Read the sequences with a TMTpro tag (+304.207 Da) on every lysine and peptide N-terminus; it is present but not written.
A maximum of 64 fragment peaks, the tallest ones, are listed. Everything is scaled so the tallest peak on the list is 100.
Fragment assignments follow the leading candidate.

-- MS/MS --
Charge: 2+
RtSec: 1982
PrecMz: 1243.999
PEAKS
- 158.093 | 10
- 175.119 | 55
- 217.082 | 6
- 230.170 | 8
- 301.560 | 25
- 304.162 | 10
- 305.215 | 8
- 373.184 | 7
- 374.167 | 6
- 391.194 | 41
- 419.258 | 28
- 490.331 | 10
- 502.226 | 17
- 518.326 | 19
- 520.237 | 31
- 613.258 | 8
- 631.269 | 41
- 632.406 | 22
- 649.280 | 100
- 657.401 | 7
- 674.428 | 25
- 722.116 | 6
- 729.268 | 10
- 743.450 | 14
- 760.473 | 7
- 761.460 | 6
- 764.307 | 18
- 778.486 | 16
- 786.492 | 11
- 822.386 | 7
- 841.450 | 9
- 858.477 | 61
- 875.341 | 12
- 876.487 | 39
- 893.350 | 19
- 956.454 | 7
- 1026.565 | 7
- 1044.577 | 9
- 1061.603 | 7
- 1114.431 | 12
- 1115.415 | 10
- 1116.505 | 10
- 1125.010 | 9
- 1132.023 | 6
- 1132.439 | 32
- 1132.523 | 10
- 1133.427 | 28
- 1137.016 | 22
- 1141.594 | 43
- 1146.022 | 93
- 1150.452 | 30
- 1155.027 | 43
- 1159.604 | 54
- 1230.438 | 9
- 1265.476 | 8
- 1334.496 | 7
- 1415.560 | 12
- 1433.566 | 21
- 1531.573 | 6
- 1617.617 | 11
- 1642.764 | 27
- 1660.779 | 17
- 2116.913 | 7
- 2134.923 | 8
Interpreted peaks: 175.119 y1, 304.162 y2, 391.194 y3, 520.237 y4, 649.280 y5, 764.307 y6, 893.350 y7, 1150.452 y9, 1265.476 y10, 419.258 b1, 518.326 b2, 674.428 b3, 956.454 b5, 158.093 y1-NH3, 373.184 y3-H2O, 374.167 y3-NH3, 502.226 y4-H2O, 631.269 y5-H2O, 875.341 y7-H2O, 1132.439 y9-H2O, 1133.427 y9-NH3, 1334.496 y11-H3PO4, 1433.566 y12-H3PO4, 657.401 b3-NH3, 743.450 b4-H3PO4, 858.477 b5-H3PO4, 490.331 a2, 217.082 ES internal, 305.215 whole tag
Match: NVRS[Phospho]DVS[Phospho]DQEEDEESER
Certainty: near certain
Modifications: phosphorylation on S4 and phosphorylation on S7 | Calculated mass: 2485.9808 Da | Matched intensity: 53% | Organism: Mus musculus | Measured neutral mass: 2485.983 Da

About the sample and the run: The biological material was derived from Mus musculus. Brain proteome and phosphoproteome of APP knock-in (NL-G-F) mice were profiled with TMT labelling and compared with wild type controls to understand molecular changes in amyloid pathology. Sample details: material: brain. Enzyme: trypsin. Spectra were recorded on Q Exactive HF using HCD fragmentation.